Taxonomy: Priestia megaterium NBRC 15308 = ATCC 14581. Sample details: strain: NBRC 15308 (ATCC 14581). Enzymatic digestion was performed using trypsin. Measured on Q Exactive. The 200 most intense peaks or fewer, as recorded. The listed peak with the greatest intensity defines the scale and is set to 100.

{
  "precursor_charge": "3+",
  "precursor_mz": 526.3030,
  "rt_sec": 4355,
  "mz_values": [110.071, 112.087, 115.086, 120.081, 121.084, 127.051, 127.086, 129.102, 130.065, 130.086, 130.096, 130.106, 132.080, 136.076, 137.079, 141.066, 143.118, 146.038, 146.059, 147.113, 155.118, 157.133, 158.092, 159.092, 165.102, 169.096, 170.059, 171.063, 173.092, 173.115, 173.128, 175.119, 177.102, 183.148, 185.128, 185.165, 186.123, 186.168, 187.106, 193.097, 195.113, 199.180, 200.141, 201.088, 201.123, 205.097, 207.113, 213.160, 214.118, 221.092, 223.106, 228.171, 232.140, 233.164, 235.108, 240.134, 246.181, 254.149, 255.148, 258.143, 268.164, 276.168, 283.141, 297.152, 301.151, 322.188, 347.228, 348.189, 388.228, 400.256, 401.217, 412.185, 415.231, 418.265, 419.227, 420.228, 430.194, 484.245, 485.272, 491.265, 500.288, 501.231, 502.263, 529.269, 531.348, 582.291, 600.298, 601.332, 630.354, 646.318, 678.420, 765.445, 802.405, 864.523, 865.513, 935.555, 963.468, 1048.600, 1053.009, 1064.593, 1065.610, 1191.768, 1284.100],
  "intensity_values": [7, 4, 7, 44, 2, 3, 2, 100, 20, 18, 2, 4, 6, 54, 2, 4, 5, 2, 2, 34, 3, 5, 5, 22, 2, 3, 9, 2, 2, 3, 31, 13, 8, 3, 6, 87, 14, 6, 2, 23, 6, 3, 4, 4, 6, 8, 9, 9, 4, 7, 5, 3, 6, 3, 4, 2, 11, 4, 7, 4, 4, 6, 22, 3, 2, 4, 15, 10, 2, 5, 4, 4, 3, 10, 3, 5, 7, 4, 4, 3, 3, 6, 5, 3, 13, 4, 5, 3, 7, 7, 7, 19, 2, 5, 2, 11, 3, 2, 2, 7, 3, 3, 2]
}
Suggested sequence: IVDGKEAVSFLATVK (prob. 0.99)
Monoisotopic mass: 1575.8872 Da; Mass error: -0.0 ppm; Protein's organism: Priestia megaterium; Observed mass: 1575.887 Da; Order not shown by the fragments: I1-V2, D3-K5
Fragment assignments:
129.102	y1-18
185.165	a2
120.081	imm(F)
147.113	y1
765.445	y7
130.086	y1-17
347.228	y3
531.348	y5
935.555	y9
246.181	y2
418.265	y4
348.189	b7-18^2
213.160	b2
678.420	y6
430.194	int DGKE
1064.593	y10
186.168	a2 M+1
201.123	y4-17^2
864.523	y8
400.256	y4-18
258.143	int AVS
228.171	y2-18
419.227	int SFLA
240.134	int AVS-18
121.084	imm(F) M+1
301.151	int DGK